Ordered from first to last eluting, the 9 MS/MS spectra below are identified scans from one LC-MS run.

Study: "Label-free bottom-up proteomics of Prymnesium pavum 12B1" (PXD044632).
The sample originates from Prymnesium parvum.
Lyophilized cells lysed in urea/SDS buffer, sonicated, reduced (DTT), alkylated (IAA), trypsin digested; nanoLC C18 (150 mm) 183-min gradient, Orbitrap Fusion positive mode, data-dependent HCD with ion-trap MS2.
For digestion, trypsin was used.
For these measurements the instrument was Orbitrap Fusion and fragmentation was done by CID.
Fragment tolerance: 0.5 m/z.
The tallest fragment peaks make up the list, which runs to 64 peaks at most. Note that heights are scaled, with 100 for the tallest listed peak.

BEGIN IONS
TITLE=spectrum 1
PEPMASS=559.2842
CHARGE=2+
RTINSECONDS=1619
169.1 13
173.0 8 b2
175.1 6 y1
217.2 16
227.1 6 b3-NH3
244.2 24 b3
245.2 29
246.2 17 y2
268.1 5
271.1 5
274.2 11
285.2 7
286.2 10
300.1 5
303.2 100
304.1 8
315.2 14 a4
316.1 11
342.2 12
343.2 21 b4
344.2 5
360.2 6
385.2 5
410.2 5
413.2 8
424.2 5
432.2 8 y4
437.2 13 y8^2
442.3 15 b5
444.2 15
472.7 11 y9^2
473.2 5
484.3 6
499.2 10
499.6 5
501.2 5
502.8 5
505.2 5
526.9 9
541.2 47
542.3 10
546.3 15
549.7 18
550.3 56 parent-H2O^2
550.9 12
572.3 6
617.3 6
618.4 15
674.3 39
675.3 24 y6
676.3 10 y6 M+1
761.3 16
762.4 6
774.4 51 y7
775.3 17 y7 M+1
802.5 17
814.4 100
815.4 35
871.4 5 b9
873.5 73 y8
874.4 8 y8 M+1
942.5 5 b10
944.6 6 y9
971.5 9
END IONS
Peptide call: TAAVVNEADAR at M+1, 0.98
Protein: Methyl-accepting transducer domain-containing protein (AB1Y20_023553, A0AB34JGK6)
Neutral mass: 1116.554 Da (M+1 peak)

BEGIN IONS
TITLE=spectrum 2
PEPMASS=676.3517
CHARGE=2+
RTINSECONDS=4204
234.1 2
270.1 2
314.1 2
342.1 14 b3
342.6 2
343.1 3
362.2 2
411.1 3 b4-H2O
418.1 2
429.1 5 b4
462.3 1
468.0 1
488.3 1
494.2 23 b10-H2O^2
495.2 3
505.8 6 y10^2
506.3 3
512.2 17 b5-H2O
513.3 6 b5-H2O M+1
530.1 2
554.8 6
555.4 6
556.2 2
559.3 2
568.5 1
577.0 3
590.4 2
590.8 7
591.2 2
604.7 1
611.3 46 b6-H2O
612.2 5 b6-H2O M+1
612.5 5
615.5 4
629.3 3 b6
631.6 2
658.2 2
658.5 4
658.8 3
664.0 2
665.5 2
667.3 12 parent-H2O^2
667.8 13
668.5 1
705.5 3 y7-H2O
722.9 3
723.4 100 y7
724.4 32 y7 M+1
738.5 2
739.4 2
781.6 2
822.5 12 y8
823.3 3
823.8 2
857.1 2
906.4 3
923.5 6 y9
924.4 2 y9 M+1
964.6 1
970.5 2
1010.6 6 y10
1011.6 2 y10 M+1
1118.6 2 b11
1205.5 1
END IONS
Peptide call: C[+39.9949]VVSTVPAHALSK, 0.90
Protein: Protoporphyrinogen oxidase (AB1Y20_010338, A0AB34K745)
Neutral mass: 1350.689 Da

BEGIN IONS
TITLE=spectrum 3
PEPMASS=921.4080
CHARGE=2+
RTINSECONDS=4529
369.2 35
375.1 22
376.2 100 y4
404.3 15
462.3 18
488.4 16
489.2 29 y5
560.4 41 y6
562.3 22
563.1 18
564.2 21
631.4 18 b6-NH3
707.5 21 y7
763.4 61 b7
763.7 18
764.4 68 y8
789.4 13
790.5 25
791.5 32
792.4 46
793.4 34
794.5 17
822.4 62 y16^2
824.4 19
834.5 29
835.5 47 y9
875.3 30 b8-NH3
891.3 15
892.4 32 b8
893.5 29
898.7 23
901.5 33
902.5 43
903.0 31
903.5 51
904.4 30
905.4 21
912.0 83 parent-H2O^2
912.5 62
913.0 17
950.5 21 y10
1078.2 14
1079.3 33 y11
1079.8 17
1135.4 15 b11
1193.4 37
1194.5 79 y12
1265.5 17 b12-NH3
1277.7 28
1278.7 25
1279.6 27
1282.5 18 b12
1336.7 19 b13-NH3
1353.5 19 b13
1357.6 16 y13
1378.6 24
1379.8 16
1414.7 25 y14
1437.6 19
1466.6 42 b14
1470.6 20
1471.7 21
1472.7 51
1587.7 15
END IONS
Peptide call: VVDNGYDEDAGFAIN[+0.9840]GGK, 0.95
Neutral mass: 1840.801 Da

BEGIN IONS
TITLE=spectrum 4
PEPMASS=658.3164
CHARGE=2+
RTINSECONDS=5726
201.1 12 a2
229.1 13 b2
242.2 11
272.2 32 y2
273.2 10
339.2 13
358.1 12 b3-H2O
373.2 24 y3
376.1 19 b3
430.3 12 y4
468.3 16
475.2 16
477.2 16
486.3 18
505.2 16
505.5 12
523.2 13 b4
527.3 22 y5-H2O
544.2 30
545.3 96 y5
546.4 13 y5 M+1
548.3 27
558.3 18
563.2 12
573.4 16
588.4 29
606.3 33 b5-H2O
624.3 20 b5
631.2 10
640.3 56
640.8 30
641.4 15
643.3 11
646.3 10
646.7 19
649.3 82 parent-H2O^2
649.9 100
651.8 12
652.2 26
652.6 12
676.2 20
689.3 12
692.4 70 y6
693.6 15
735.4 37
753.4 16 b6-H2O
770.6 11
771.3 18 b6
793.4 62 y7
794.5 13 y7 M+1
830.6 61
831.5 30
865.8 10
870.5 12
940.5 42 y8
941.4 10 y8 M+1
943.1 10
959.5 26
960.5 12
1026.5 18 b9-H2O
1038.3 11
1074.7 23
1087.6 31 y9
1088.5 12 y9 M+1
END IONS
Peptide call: EVFFTFN[+0.9840]GTPR, 0.99
Protein: Pyruvate carboxylase (AB1Y20_000691, A0AB34K658)
Neutral mass: 1314.618 Da

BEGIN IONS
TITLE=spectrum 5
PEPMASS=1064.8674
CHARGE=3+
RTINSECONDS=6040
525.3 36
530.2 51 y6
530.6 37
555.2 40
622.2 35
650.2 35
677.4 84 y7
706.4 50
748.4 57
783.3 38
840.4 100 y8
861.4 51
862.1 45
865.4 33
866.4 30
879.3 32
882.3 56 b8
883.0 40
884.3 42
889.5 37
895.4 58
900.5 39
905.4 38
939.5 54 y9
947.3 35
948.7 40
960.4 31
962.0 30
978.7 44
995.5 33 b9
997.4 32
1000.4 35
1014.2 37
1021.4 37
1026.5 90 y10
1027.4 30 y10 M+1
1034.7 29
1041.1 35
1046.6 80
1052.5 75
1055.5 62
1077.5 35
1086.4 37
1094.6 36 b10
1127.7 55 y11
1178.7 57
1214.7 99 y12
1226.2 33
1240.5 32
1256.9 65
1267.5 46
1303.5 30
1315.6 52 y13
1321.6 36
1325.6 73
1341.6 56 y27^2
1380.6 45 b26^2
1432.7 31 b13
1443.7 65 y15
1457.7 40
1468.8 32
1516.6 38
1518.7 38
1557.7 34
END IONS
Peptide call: QFM[+15.9949]SGPAFLVKPITSQGATSTSVYFPGAGTK at M+1, 0.95
Protein: Glucosidase II subunit alpha (AB1Y20_010954, A0AB34ISS0)
Neutral mass: 3191.580 Da (M+1 peak)

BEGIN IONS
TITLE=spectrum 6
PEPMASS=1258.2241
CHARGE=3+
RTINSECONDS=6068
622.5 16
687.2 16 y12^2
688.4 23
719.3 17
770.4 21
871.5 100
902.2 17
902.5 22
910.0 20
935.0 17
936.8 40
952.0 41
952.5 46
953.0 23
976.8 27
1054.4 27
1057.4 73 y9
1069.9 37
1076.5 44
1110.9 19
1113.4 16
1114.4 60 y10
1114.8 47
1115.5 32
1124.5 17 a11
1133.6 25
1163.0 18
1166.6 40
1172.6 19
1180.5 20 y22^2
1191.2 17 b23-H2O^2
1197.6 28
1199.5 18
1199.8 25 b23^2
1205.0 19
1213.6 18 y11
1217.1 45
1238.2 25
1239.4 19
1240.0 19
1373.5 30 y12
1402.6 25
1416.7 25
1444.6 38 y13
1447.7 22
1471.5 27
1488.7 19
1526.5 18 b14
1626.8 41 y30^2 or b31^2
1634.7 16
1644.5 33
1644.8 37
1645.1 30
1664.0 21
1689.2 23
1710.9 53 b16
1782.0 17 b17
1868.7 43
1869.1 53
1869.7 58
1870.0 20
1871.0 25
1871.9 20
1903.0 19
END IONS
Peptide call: QGYGLTETC[+57.0215]AATC[+57.0215]IALAEDNSTAC[+57.0215]VGPPQESAC[+57.0215]IR at M+1, 0.90
Protein: AMP-dependent synthetase/ligase domain-containing protein (AB1Y20_002949, A0AB34JAL9)
Neutral mass: 3771.650 Da (M+1 peak)

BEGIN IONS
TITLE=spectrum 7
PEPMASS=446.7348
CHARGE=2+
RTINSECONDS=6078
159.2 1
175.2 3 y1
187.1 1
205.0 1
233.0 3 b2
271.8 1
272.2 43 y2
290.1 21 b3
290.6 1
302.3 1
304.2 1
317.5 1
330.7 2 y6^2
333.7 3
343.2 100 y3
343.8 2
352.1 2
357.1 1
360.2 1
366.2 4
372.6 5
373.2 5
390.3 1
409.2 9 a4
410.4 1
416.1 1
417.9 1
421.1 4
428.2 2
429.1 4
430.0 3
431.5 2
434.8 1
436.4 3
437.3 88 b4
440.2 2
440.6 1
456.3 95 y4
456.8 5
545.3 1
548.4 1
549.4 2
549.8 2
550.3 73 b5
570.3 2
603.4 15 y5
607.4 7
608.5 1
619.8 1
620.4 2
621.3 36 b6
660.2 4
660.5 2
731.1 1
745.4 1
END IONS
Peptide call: [+27.9949]-GFGFIAPR, 0.90
Protein: CSD domain-containing protein (AB1Y20_005265, A0AB34J5C2)
Neutral mass: 891.455 Da

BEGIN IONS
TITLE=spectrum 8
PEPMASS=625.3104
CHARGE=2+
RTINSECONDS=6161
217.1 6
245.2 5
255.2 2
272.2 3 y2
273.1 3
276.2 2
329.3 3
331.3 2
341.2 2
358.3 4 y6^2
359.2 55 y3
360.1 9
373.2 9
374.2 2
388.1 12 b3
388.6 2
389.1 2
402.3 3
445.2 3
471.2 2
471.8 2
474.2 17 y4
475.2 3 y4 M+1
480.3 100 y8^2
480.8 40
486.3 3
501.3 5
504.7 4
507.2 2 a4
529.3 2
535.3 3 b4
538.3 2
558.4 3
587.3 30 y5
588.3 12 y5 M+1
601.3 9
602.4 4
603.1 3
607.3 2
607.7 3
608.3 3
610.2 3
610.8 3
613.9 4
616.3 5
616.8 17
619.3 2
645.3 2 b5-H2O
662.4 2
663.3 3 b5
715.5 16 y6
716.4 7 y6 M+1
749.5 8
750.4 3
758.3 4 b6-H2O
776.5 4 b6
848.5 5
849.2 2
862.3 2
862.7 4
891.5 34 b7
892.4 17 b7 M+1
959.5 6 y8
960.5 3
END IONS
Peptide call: [+27.9949]-FDPFKLDSPR, 0.85
Protein: Uncharacterized protein (AB1Y20_023029, A0AB34JCP4)
Neutral mass: 1248.606 Da

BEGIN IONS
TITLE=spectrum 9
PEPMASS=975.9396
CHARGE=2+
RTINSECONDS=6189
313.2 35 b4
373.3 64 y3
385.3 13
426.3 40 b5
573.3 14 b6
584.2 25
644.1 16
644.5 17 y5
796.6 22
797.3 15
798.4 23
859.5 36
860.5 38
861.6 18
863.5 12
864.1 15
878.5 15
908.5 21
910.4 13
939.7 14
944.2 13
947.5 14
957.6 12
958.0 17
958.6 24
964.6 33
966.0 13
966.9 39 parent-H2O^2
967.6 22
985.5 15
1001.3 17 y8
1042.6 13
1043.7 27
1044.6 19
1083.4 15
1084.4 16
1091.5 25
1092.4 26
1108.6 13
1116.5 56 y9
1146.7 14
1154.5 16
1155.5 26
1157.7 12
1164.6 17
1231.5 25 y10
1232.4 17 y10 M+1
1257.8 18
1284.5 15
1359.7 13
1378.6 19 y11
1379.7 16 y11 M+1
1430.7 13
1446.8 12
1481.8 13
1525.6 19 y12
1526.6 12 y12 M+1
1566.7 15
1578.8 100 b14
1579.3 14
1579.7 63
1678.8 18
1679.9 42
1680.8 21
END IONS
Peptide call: [+27.9949]-GLGGIFFDDQNDRDPEK, 0.85
Protein: coproporphyrinogen oxidase (AB1Y20_003871, A0AB34J8I0)
Neutral mass: 1949.865 Da